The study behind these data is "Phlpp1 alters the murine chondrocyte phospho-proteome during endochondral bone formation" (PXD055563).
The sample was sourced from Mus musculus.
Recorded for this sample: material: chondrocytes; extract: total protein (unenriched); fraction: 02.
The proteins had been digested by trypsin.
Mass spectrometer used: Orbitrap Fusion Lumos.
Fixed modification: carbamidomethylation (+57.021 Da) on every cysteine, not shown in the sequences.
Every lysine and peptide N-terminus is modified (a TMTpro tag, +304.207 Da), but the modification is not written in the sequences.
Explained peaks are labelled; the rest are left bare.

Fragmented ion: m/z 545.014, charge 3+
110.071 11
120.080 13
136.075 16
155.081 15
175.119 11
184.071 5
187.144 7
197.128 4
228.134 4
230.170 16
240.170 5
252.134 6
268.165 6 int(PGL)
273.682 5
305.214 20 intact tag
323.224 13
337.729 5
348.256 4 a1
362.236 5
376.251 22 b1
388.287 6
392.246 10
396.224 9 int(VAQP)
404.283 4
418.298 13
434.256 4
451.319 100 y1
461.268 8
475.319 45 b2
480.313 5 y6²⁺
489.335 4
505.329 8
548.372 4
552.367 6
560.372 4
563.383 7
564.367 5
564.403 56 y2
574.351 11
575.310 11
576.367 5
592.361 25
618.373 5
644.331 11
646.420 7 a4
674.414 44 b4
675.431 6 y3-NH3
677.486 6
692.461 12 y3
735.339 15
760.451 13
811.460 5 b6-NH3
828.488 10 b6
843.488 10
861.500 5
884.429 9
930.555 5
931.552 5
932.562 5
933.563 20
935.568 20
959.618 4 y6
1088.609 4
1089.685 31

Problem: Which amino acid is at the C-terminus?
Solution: The residue is lysine (K).

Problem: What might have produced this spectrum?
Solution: AVAQPGLQLK
Certainty: 99%

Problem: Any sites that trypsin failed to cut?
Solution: None were missed.

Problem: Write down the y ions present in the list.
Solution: y1, y2, y3 and y6.